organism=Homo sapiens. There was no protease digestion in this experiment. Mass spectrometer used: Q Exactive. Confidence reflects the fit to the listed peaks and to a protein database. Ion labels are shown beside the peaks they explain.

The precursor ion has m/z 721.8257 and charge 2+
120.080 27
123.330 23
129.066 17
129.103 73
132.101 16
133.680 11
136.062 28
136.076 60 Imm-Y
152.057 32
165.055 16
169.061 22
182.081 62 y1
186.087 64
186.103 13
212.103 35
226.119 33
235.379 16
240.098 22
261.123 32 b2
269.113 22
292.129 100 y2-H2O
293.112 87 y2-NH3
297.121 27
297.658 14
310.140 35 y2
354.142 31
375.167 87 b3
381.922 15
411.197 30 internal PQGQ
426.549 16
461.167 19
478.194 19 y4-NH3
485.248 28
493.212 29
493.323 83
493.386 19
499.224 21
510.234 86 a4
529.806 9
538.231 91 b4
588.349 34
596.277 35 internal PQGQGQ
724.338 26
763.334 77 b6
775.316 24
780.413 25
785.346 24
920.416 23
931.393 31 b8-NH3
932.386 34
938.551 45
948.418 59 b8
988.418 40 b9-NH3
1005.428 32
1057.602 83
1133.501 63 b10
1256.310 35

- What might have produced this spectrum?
  YPNYPQGQGQQY
Reliability: 0.98
Lower-ranked matches: none

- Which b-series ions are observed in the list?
  b2, b3, b4, b6, b8 and b10.